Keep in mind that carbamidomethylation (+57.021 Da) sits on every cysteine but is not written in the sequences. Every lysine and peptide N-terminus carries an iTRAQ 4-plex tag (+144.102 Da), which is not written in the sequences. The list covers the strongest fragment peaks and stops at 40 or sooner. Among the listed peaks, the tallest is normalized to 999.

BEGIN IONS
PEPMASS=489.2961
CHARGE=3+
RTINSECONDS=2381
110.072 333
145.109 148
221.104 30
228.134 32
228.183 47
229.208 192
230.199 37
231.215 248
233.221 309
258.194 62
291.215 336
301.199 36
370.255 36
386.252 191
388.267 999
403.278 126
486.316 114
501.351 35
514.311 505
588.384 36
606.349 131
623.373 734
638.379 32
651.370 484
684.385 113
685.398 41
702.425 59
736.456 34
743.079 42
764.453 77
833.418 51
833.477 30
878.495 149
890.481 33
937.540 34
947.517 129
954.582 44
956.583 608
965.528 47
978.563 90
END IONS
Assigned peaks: 388.267 y2+ | 623.373 a4+ | 514.311 b3+ | 651.370 b4+ | 291.215 y1+ | 110.072 immonium H | 386.252 b2+ | 878.495 b6+ | 145.109 cleaved tag | 947.517 b7-H2O+ | 486.316 a3+ | 764.453 b5+ | 258.194 b1+ | 702.425 y5+ | 965.528 b7+ | 685.398 y5-NH3+ | 230.199 a1+ | 588.384 y4+ | 370.255 y2-H2O+ | 501.351 y3+ | 736.456 a5+ | 228.134 int LN
Hits:
#1 LQQHLNSLPK | very high, 99%
Elemental formula: C60[13C]6H112N18[15N]2O17; Calculated monoisotopic mass: 1464.8656 Da; Error: +0.6 ppm; Explained intensity: 68%; Bond coverage: 9 of 9; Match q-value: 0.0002

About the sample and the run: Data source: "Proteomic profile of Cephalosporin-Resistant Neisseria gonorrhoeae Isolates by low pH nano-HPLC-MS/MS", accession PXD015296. The sample analysed here came from Neisseria gonorrhoeae. The study compares the whole-cell proteomes of three extended-spectrum cephalosporin-resistant Neisseria gonorrhoeae clinical isolates with the susceptible reference strain ATCC 49226 to explore resistance mechanisms. All four strains were labelled with iTRAQ 4plex, mixed, and fractionated by high-pH reversed-phase chromatography before low-pH nano-LC-MS/MS. The sample: material: cells; medium: GC agar; time: 20 h growth; extract: whole-cell lysate, tryptic peptides; itraq channels: reference strain ATCC 49226 (114) and three cephalosporin-resistant clinical isolates (115, 116, 117). The proteins had been digested by trypsin. The instrument in this experiment was Q Exactive.